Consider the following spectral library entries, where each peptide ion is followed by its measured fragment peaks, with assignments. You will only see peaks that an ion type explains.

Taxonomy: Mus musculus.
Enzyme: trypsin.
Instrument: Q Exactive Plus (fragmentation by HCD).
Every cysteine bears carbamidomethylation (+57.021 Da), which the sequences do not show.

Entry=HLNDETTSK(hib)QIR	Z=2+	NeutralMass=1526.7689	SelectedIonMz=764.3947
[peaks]
(110.072,89) immonium H
(158.093,2) y1-NH3
(175.119,13) y1
(223.156,88) a2
(251.151,76) b2
(288.205,3) y2
(343.199,2) internal K(hib)Q
(347.184,16) b3-H2O
(365.194,3) b3
(399.240,3) y3-NH3
(416.259,4) y3
(430.230,2) internal SK(hib)Q
(480.222,8) b4
(581.273,2) a5
(609.265,4) b5
(613.373,1) y4-NH3
(630.391,4) y4
(692.302,2) b6-H2O
(717.431,8) y5
(755.393,7) p-H2O 2+
(755.884,10) p-NH3 2+
(793.344,2) b7-H2O
(818.478,10) y6
(901.517,2) y7-H2O
(919.524,21) y7
(1030.560,4) y8-H2O
(1031.543,1) y8-NH3
(1048.566,27) y8
(1145.583,2) y9-H2O
(1146.563,2) y9-NH3
(1163.593,23) y9
(1259.626,5) y10-H2O
(1260.615,15) y10-NH3
(1277.638,100) y10
(1372.704,2) y11-H2O
(1390.720,38) y11
Chance of being right: 0.90